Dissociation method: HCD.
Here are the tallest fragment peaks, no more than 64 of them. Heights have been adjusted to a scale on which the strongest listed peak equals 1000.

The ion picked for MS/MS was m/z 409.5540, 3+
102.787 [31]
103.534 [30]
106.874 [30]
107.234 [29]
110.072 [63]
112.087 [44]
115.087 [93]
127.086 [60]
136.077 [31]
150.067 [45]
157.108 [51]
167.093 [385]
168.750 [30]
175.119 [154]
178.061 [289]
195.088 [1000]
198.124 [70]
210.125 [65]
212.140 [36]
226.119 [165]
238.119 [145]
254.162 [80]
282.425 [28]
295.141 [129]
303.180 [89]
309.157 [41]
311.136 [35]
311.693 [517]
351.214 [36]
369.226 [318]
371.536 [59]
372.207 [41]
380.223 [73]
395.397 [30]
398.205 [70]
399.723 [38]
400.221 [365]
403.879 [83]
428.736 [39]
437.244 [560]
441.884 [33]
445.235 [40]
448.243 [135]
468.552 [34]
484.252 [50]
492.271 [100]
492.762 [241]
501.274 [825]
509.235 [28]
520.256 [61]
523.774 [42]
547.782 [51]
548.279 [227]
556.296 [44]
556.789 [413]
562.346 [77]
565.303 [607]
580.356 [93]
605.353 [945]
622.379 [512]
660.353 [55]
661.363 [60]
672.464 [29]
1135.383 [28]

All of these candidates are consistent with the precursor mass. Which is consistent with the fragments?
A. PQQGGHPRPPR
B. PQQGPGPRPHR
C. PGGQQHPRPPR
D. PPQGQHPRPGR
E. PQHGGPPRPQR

Candidate A, PQQGGHPRPPR. b and y ions matched in the spectrum: 9 for A, 5 for B, 6 for C, 2 for D and 5 for E.

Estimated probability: 0.99
Ions assigned: 195.088 is GH internal, 605.353 is y5-NH3, 501.274 is y9^2, 565.303 is y10^2, 437.244 is y8^2, 311.693 is y5^2, 622.379 is y5, 556.789 is y10-NH3^2, 167.093 is GH-CO internal, 400.221 is y7-NH3^2, 369.226 is y3, 492.762 is y9-NH3^2, 226.119 is b2, 175.119 is y1, 448.243 is GHPR internal, 303.180 is y5-NH3^2, 403.879 is precursor-NH3^3, 254.162 is y2-H2O, 380.223 is y6^2, 198.124 is a2, 110.072 is imm H, 157.108 is y1-H2O, 112.087 is imm R-NH3, 351.214 is y3-H2O